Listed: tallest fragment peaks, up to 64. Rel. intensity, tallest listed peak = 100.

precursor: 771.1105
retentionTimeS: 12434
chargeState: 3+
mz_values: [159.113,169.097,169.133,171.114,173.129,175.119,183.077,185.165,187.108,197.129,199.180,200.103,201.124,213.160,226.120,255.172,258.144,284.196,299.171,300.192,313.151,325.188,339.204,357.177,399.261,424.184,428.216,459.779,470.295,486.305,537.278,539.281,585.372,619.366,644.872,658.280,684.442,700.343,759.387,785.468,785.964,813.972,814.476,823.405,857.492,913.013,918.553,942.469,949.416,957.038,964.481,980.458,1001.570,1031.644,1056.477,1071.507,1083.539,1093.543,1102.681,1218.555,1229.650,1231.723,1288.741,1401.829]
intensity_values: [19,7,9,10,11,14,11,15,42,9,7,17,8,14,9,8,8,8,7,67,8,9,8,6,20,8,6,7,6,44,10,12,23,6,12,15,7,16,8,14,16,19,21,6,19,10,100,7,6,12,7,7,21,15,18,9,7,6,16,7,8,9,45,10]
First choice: SVIVAQSGPALGEALPHVVPTLR 99%
Mods: none | Formula: C104H175N29O30 | Calculated mass: 2310.3060 Da | Precursor error: +1.6 ppm | Matched intensity: 74% | Backbone bonds with an ion: 17 of 22 | Protein: Dynein axonemal assembly factor 5 (DNAAF5, Q86Y56) | Residues: 588-610 | Species: Homo sapiens | Order taken from the database: S1-V2, P9-A10, P16-H17, P20-L22
Labelled peaks:
175.119	y1
486.305	y4
585.372	y5
684.442	y6
918.553	y8
459.779	y8^2
1031.644	y9
1102.681	y10
1231.723	y11
1288.741	y12
644.872	y12^2
1401.829	y13
785.468	y15^2
813.972	y16^2
857.492	y17^2
957.038	y19^2
187.108	b2
300.192	b3
399.261	b4
470.295	b5
913.013	y18-NH3^2
169.097	b2-H2O
159.113	a2
169.133	internal VP-CO
171.114	internal VA
185.165	internal VI-CO
197.129	internal VP
200.103	internal AQ
213.160	internal VI
226.120	internal GPA
284.196	internal IVA
299.171	internal VAQ
313.151	internal SGPA
339.204	internal GPAL
539.281	internal PALGEA
785.964	y15^2 isotope
814.476	y16^2 isotope

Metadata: This sample is of Homo sapiens origin. Recorded for this sample: material: high-grade serous ovarian tumour tissue; clinical group: high-grade serous ovarian cancer. Fragmentation was done with HCD.